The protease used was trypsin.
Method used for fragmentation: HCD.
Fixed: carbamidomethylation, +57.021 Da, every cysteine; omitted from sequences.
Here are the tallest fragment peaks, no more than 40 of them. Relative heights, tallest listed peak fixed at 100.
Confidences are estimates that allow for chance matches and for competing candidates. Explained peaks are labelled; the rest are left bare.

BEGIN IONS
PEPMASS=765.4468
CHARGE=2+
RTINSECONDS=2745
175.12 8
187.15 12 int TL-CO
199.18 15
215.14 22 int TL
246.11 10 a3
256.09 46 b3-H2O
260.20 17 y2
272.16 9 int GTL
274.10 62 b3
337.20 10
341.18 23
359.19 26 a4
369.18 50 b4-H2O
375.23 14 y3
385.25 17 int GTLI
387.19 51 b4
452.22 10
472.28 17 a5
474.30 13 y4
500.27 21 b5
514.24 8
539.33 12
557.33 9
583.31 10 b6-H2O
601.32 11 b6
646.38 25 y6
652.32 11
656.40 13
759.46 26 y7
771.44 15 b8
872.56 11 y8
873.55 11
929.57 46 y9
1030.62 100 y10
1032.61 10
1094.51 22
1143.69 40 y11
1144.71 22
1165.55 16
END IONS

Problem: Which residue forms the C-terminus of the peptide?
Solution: K (lysine).

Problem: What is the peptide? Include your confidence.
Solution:
1) N(deam)GTLITGIITAVDIK (secure)

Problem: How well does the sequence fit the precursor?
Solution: A theoretical m/z of 765.4429 puts the error at +5.1 ppm.